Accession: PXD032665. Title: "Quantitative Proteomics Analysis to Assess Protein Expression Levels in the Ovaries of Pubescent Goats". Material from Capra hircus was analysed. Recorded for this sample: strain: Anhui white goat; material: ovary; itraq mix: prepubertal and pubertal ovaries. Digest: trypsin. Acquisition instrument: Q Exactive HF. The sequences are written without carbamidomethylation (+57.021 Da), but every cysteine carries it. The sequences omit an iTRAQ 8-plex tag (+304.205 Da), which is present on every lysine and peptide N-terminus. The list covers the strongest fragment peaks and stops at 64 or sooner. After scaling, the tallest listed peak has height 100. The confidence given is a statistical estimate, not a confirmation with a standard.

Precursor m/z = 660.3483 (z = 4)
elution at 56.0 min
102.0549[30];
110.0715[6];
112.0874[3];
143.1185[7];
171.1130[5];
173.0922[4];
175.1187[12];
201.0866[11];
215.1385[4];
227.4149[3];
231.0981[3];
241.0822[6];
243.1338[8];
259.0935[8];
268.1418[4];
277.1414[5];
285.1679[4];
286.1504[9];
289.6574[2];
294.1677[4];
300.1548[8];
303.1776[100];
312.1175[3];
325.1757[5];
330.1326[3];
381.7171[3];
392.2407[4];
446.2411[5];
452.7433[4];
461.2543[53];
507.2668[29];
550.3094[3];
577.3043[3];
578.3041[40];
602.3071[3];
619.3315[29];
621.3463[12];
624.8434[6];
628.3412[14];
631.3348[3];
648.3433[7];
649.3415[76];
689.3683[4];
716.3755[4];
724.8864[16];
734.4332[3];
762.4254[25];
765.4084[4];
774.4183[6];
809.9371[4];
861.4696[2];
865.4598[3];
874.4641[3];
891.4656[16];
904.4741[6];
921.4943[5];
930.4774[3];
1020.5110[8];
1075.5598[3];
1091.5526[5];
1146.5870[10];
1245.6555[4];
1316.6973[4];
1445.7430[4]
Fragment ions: y1 175.12; y2 303.18; y5 628.34; y7 921.49; y7 2+ 461.25; y10 2+ 624.84; y11 2+ 689.37; y12 2+ 724.89; y13 2+ 774.42; y14 2+ 809.94; y15 2+ 874.46; b1 392.24; b2 507.27; b3 578.30; b4 649.34; b5 762.43; b6 891.47; b7 1020.51; b8 1091.55; y2-H2O 285.17; y2-NH3 286.15; y7-NH3 904.47; y7-NH3 2+ 452.74; y12-NH3 2+ 716.38; y13-H2O 2+ 765.41; y15-H2O 2+ 865.46; y16-NH3 2+ 930.48; b4-H2O 631.33; a3 550.31; a4 621.35; a5 734.43; int(AV-CO) 143.12; int(AV) 171.11; int(EA-CO) 173.09; int(EA) 201.09; int(LE-CO) 215.14; int(EE-CO) 231.10; int(EE-H2O) 241.08; int(LE) 243.13; int(EE) 259.09; int(HR) 294.17; int(EAV) 300.15; E immonium 102.05; H immonium 110.07; R-NH3 immonium 112.09
Possible sequences:
* SDAALEEAVAEVLDHRPIDQR [0.99]
Modified residues: only the fixed ones
Calculated monoisotopic mass: 2637.3665 Da
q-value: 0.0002
Neutral mass: 2637.364 Da
Order taken from the database: V12-D14, H15-R16, P17-D19